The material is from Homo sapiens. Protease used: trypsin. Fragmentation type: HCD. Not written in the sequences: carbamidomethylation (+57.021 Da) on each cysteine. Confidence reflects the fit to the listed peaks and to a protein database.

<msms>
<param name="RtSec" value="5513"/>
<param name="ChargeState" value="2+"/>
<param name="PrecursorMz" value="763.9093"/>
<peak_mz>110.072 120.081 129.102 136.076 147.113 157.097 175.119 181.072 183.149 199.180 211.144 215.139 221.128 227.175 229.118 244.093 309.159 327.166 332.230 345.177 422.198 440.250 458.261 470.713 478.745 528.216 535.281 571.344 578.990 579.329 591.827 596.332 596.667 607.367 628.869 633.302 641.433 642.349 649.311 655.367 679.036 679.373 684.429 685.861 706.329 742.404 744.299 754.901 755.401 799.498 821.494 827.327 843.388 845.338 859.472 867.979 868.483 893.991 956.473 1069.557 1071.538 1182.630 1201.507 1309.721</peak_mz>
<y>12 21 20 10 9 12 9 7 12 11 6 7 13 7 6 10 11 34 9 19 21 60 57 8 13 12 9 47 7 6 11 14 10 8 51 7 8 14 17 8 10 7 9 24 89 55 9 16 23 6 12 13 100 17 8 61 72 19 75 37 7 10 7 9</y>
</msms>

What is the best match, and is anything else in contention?
[Carbamyl]-LSTLILHGGGTVCR (confidence 0.99)

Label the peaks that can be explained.
843.388 [y8]; 706.329 [y7]; 956.473 [y9]; 440.250 [b4-H2O]; 458.261 [b4]; 571.344 [b5]; 1069.557 [y10]; 327.166 [b3-H2O]; 685.861 [y13++]; 755.401 [prec-NH3++]; 422.198 [y8++]; 129.102 [a1]; 345.177 [b3]; 649.311 [y6]; 754.901 [prec-H2O++]; 642.349 [y12++]; 478.745 [y9++]; 110.072 [Imm-H]; 157.097 [b1]; 821.494 [b7]; 591.827 [y11++]; 199.180 [int LI-CO]; 1182.630 [y11]; 535.281 [y10++]; 175.119 [y1]; 684.429 [b6]; 227.175 [int LI]; 215.139 [int TL]

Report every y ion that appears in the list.
y1, y6, y7, y8, y9, y10, y11, y12 and y13.